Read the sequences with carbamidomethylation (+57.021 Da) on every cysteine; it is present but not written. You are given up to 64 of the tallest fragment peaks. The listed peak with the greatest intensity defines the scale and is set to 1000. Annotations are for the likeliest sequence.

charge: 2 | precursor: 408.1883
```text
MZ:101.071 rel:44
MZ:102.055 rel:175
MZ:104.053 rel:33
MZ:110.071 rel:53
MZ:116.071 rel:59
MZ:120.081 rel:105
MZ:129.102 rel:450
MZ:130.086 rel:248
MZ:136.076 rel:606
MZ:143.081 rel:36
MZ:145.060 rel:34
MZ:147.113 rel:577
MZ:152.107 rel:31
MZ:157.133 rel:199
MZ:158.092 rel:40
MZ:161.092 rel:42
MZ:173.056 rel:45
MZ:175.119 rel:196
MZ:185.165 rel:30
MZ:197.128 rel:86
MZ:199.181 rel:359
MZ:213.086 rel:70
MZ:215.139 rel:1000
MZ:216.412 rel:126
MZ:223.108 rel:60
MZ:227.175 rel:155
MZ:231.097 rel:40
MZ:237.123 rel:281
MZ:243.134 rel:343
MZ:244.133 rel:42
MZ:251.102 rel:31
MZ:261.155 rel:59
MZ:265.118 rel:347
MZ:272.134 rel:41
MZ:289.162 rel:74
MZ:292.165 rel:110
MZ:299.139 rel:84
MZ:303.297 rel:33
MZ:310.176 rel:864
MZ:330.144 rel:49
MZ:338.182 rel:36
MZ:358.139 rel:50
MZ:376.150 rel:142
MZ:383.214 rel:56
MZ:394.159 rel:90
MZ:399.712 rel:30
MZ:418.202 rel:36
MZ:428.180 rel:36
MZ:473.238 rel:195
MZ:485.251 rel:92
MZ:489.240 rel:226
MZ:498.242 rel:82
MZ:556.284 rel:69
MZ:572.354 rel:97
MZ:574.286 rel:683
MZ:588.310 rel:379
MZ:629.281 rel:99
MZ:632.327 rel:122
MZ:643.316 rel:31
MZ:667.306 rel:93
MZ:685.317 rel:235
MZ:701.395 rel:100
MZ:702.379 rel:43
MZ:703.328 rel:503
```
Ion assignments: 175.119 (y1) | 338.182 (y2) | 485.251 (y3) | 556.284 (y4) | 643.316 (y5) | 173.056 (b2) | 158.092 (y1-NH3) | 145.060 (a2) | 120.081 (imm F) | 136.076 (imm Y)
Proposed sequence: DGSAFYR
Assignment confidence: fairly high
PTMs: none
Mass error: +1.3 ppm
Explained intensity: 12%
Protein match: Tectonin beta-propeller repeat-containing protein 1 (TECPR1, Q7Z6L1)
Location: 1006-1012
Neutral mass: 814.362 Da

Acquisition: The sample was taken from Homo sapiens. Non-targeted proteomics of post-mortem brain tissue from Parkinson's disease patients with a GBA1 mutation, idiopathic Parkinson's disease patients and matched controls. The study asks how protein levels and pathways differ between these groups across five brain regions. The sample: material: brain tissue; clinical group: control. Digestion was done with trypsin. Tandem mass spectra were obtained on Q Exactive HF by means of HCD fragmentation.